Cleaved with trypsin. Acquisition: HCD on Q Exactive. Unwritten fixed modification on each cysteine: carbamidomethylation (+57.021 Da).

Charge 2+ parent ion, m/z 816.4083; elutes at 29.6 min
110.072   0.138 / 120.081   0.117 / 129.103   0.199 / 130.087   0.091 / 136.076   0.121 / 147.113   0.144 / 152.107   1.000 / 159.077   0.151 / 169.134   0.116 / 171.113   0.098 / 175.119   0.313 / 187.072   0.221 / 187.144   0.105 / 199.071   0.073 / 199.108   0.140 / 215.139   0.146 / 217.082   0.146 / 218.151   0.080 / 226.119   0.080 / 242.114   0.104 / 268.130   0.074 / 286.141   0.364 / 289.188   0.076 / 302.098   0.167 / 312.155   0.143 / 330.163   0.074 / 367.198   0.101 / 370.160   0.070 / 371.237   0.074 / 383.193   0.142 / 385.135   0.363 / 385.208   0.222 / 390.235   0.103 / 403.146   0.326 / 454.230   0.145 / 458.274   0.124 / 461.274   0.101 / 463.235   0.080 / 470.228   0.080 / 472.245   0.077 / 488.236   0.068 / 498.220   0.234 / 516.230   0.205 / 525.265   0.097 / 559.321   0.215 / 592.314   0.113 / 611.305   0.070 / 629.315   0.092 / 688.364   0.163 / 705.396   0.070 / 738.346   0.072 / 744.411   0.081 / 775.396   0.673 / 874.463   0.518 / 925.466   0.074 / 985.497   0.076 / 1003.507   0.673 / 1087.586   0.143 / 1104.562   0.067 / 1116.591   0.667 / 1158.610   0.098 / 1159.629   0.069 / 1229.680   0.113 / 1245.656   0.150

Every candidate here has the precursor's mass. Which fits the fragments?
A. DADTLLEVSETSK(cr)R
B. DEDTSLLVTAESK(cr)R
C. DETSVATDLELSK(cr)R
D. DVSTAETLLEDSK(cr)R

A.

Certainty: 0.99
Peak annotations:
- 175.119: y1
- 371.237: y2
- 458.274: y3
- 559.321: y4
- 688.364: y5
- 775.396: y6
- 874.463: y7
- 1003.507: y8
- 1116.591: y9
- 1229.680: y10
- 187.072: b2
- 302.098: b3
- 403.146: b4
- 516.230: b5
- 629.315: b6
- 985.497: y8-H2O
- 385.135: b4-H2O
- 498.220: b5-H2O
- 611.305: b6-H2O
- 159.077: a2
- 488.236: a5
- 187.144: int TL-CO
- 199.071: int DT-H2O
- 215.139: int TL
- 217.082: int DT
- 312.155: int DTL-H2O
- 330.163: int DTL
- 367.198: int TSK(cr)-H2O
- 385.208: int TSK(cr)